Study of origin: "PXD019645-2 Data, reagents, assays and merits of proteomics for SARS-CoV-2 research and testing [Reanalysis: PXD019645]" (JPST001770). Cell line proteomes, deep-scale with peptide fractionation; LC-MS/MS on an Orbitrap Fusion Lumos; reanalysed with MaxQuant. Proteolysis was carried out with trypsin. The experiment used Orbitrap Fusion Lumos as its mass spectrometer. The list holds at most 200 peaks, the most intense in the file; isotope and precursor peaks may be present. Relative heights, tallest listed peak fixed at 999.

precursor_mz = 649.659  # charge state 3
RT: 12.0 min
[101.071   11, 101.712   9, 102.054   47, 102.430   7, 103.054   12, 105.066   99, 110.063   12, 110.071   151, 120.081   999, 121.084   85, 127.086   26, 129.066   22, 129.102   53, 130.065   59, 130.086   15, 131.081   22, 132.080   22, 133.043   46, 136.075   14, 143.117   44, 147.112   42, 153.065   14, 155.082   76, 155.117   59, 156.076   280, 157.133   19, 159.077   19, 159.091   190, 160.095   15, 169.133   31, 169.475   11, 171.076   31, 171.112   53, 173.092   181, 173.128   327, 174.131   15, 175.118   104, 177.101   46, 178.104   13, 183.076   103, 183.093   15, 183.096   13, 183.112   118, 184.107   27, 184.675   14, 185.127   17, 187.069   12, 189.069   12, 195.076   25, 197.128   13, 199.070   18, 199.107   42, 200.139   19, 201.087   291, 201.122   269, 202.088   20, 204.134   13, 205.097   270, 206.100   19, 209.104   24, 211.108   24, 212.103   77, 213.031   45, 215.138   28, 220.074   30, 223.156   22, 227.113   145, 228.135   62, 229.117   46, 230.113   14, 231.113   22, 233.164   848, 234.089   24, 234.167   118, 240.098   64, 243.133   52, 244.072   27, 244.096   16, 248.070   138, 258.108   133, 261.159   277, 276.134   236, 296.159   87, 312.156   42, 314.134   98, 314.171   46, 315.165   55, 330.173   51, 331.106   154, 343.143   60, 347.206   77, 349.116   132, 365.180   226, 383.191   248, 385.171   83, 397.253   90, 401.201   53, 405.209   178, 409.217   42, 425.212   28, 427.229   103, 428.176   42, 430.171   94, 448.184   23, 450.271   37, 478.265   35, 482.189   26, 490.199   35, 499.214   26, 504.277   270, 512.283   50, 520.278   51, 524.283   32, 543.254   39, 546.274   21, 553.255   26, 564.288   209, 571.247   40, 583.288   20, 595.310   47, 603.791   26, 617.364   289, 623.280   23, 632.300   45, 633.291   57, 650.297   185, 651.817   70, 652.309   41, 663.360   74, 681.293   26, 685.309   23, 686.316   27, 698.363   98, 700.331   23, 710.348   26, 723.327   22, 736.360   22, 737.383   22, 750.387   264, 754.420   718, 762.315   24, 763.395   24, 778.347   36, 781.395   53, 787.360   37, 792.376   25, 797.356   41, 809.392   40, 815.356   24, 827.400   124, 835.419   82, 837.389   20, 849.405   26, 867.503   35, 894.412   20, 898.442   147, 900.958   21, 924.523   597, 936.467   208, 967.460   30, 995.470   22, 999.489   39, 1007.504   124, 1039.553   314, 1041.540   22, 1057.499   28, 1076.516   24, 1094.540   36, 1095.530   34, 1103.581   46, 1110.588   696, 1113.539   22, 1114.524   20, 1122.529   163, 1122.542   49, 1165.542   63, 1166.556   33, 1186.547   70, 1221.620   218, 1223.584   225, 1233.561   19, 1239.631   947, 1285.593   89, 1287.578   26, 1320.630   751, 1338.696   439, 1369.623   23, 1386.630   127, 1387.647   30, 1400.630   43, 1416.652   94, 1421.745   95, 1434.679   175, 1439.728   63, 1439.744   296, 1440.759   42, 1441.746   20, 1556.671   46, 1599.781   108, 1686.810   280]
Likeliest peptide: FLSC[Carbamidomethyl]TVEADGIHLVTER
Probability: 99%
Next best: n/a
PTMs: carbamidomethylation on C4
Elemental formula: C84H135N23O28S
Calculated monoisotopic mass: 1945.9568 Da
Explained intensity: 52%
Cleavages seen: 14 of 16
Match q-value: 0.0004
Observed mass: 1945.955 Da
Order not shown by the fragments: F1-L2, T15-E16
Identified fragments:
  102.05 immonium E
  110.07 immonium H
  120.08 immonium F
  121.08 immonium F iso1
  133.04 immonium C(cam)
  143.12 internal GI-CO
  159.08 internal AD-CO
  171.11 internal GI
  173.09 internal EA-CO
  173.13 internal LS-CO
  174.13 internal LS-CO iso1
  175.12 y1
  183.08 internal EA-H2O
  183.11 internal LS-H2O
  187.07 internal AD
  201.09 internal EA
  201.12 internal LS
  202.09 internal EA iso1
  211.11 internal VE-H2O
  220.07 internal SC[Carbamidomethyl]-CO
  229.12 internal VE
  233.16 a2
  234.17 a2 iso1
  248.07 internal SC[Carbamidomethyl]
  261.16 b2
  331.11 internal SC[Carbamidomethyl]T-H2O
  349.12 internal SC[Carbamidomethyl]T
  401.20 internal TVEA
  405.21 y3
  448.18 internal SC[Carbamidomethyl]TV
  490.20 internal C[Carbamidomethyl]TVE
  504.28 y4
  520.28 y9^2
  617.36 y5
  754.42 y6
  867.50 y7
  924.52 y8
  1039.55 y9
  1110.59 y10
  1221.62 y11-H2O
  1239.63 y11
  1338.70 y12
  1421.75 y13-H2O
  1439.74 y13
  1440.76 y13 iso1
  1599.78 y14
  1686.81 y15